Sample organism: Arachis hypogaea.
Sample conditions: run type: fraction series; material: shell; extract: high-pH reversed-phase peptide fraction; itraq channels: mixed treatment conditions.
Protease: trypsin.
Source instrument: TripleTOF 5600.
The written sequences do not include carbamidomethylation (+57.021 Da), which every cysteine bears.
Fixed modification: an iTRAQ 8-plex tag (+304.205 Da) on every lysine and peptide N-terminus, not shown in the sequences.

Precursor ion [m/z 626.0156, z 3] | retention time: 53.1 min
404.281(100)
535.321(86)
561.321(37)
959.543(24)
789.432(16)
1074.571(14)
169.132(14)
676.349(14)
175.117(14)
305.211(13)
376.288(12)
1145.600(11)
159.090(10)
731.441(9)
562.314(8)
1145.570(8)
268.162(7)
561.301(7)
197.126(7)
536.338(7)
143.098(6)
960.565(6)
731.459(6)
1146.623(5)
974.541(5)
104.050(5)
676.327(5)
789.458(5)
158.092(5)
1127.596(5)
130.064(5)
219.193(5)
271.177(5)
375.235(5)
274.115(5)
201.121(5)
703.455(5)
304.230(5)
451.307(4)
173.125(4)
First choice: VMPVAN(deam)GLLDWSLR
Conf.: high
PTMs: deamidation on N6
Formula: C78[13C]7H138N21[15N]O23S
Calculated mass: 1875.0231 Da
Error: +1.0 ppm
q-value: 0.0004
Precursor neutral mass: 1875.025 Da
Residues whose order the peaks leave open: P3-V4, S12-L13
Fragment assignments:
175.117 → y1
375.235 → y3
561.321 → y4
676.349 → y5
789.432 → y6
959.543 → y8
1074.571 → y9
1145.600 → y10
404.281 → b1
535.321 → b2
731.441 → b4
974.541 → b7
158.092 → y1-NH3
271.177 → y2-NH3
1127.596 → y10-H2O
376.288 → a1
703.455 → a4
159.090 → Imm-W